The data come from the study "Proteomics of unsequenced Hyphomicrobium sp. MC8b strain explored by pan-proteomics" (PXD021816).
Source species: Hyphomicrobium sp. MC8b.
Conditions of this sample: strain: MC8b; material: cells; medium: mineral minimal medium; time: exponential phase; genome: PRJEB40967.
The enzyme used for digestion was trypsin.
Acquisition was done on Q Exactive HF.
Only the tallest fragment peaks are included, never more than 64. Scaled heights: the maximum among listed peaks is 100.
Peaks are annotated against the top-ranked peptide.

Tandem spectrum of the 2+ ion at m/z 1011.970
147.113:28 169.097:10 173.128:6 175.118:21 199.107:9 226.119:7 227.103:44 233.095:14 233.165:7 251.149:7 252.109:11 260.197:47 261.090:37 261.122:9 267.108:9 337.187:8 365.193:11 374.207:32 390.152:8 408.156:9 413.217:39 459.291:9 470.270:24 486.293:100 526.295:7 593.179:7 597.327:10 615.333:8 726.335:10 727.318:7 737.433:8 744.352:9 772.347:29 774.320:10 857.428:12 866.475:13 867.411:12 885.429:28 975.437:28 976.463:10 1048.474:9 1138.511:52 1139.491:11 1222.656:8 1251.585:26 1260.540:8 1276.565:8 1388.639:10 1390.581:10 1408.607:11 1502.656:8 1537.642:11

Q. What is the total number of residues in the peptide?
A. 17 residues in total.

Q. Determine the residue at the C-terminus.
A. Lysine [K].

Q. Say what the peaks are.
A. {"y1": 147.11, "y2": 260.20, "y4": 486.29, "y5": 615.33, "y9": 975.44, "y10": 1138.51, "y11": 1251.59, "y12": 1388.64, "b2": 261.09, "b3": 408.16, "b6": 772.35, "b7": 885.43, "b8": 1048.47, "b12": 1408.61, "b13": 1537.64, "y5-18": 597.33, "b3-18": 390.15, "b7-18": 867.41, "b11-17": 1276.57, "b12-18": 1390.58, "a2": 233.10, "a6": 744.35, "a7": 857.43, "int(EP-28)": 199.11, "int(EP)": 227.10, "int(HL)": 251.15, "int(NH)": 252.11, "int(LNH)": 365.19}

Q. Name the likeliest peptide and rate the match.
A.
1. EMFLNHLYGGMDEPELK (99%)